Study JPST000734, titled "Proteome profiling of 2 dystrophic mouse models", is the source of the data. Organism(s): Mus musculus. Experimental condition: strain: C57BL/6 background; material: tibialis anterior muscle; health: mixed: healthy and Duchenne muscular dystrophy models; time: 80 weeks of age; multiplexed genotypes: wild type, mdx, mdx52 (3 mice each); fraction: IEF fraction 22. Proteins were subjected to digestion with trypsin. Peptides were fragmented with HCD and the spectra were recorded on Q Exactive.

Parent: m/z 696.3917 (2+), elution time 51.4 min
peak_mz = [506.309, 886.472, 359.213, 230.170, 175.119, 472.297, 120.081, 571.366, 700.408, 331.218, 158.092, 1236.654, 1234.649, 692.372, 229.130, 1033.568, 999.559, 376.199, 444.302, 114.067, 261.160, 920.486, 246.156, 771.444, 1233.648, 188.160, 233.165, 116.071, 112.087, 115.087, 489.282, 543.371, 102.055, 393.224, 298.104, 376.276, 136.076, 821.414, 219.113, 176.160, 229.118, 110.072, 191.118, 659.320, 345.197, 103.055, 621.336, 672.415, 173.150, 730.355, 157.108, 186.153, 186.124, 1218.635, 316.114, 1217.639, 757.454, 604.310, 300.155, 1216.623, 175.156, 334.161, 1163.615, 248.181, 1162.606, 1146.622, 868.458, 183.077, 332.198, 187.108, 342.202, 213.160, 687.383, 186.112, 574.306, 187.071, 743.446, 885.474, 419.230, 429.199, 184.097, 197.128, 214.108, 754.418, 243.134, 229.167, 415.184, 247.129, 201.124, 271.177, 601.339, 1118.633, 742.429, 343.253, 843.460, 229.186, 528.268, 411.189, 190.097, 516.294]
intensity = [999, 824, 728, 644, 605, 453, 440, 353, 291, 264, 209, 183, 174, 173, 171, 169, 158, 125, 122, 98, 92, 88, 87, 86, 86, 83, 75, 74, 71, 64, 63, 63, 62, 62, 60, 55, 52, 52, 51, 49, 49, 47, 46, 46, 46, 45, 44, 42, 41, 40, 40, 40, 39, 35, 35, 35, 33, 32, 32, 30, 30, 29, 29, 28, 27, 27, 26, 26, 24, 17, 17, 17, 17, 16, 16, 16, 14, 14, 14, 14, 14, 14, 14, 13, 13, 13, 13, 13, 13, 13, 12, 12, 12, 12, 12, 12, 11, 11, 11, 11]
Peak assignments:
| m/z | ion |
|---|---|
| 175.119 | y1 +R |
| 246.156 | y2 +A |
| 393.224 | y3 +F |
| 506.309 | y4 +L |
| 621.336 | y5 +D |
| 692.372 | y6 +A |
| 821.414 | y7 +E |
| 920.486 | y8 +V |
| 1033.568 | y9 +L |
| 359.213 | b1 +(tmt)-E |
| 472.297 | b2 +L |
| 571.366 | b3 +V |
| 700.408 | b4 +E |
| 771.444 | b5 +A |
| 886.472 | b6 +D |
| 999.559 | b7 +L |
| 1146.622 | b8 +F |
| 157.108 | y1-H2O |
| 158.092 | y1-NH3 |
| 229.130 | y2-NH3 |
| 376.199 | y3-NH3 |
| 489.282 | y4-NH3 |
| 604.310 | y5-NH3 |
| 868.458 | b6-H2O |
| 331.218 | a1 |
| 444.302 | a2 |
| 543.371 | a3 |
| 672.415 | a4 |
| 743.446 | a5 |
| 1118.633 | a8 |
| 687.383 | parent-H2O 2+ |
| 187.071 | int. AD |
| 191.118 | int. FA-CO |
| 201.124 | int. VE-CO |
| 213.160 | int. LV |
| 219.113 | int. FA |
| 229.118 | int. VE |
| 233.165 | int. LF-CO |
| 261.160 | int. LF |
| 298.104 | int. EAD-H2O |
| 300.155 | int. VEA |
| 316.114 | int. EAD |
| 332.198 | int. LFA |
| 342.202 | int. LVE |
| 415.184 | int. VEAD |
| 429.199 | int. EADL |
| 102.055 | immonium E |
| 112.087 | immonium R-NH3 |
| 120.081 | immonium F |
| 230.170 | tag ion |
Potential peptides:
#1 (tmt)-ELVEADLFAR: 99%
Modified residues: a TMT 6/10/11-plex tag on the N-terminus
Monoisotopic mass: 1390.7659 Da
Precursor mass error: +2.1 ppm
Share of listed intensity explained: 82%
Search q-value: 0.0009
Protein's organism: Mus musculus
Precursor neutral mass: 1390.769 Da